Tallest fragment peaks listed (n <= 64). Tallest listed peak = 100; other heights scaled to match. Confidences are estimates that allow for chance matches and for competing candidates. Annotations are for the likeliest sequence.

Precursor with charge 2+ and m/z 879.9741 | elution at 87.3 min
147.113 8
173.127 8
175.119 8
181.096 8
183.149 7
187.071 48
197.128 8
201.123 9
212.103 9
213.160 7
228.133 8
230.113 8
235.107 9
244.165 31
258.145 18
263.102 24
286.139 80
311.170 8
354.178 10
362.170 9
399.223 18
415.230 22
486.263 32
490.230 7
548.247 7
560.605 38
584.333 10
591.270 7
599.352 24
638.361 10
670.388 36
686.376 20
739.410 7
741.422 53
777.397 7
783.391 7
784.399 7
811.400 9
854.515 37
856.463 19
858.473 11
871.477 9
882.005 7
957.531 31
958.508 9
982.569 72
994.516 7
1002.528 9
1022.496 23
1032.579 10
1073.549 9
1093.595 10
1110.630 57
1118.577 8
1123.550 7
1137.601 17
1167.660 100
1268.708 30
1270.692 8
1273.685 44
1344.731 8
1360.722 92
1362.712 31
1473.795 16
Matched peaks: y1 at 147.113 | int(IS-28) at 173.127 | b2 at 187.071 | int(IS) at 201.123 | int(NP) at 212.103 | int(VI) at 213.160 | y2 at 244.165 | a3 at 258.145 | b3 at 286.139 | b4 at 399.223 | y4 at 415.230 | b5 at 486.263 | y6 at 599.352 | y7 at 670.388 | y8 at 741.422 | y9 at 854.515 | y10 at 982.569 | y11-17 at 1093.595 | y11 at 1110.630 | b12 at 1273.685 | b13 at 1344.731 | y13 at 1360.722 | y14 at 1473.795
Candidate: GEVISYQQLAALAGNPK (near certain)
Modifications: none
Calculated monoisotopic mass: 1757.9312 Da
Precursor error: +1.4 ppm
Bonds covered: 14 of 16
Order not fixed by the main ion series: G1-E2, G14-N15

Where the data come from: Sample species: Homo sapiens. Experimental condition: strain: NB4; material: cells; medium: RPMI-1640; method: label-free nanoLC-MS/MS, Q Exactive, Top10 HCD. Tandem mass spectra were obtained by HCD.